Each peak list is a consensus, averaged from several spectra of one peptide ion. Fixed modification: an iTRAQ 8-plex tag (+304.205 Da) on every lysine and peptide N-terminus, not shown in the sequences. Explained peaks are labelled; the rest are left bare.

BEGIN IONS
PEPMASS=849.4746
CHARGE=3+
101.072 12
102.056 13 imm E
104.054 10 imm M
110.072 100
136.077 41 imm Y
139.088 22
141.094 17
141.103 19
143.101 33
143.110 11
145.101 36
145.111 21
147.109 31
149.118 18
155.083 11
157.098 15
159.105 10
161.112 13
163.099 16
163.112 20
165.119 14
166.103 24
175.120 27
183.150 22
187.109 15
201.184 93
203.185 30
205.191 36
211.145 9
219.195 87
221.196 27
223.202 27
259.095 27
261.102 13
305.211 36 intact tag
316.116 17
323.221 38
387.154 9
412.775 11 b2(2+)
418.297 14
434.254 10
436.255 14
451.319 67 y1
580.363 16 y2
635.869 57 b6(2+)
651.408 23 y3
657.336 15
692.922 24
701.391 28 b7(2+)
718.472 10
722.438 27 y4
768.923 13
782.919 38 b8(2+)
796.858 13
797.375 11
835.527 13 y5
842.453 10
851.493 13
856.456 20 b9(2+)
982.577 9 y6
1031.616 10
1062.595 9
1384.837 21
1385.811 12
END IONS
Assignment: SKPFSDMYFLAAEK
Certainty: 0.99
Alternatives: none found
Mods: only the fixed ones
Chemical formula: C97[13C]21H184N25[15N]3O31S
Matched intensity: 27%
From protein: 5-amino-6-(5-phospho-D-ribitylamino)uracil phosphatase YigB (yigB, P0ADP0)
Residues: 162-175
Residues the ladder does not order: S1-K2, P3-D6

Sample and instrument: In terms of species, the sample is from Escherichia coli. Fragmentation type: HCD.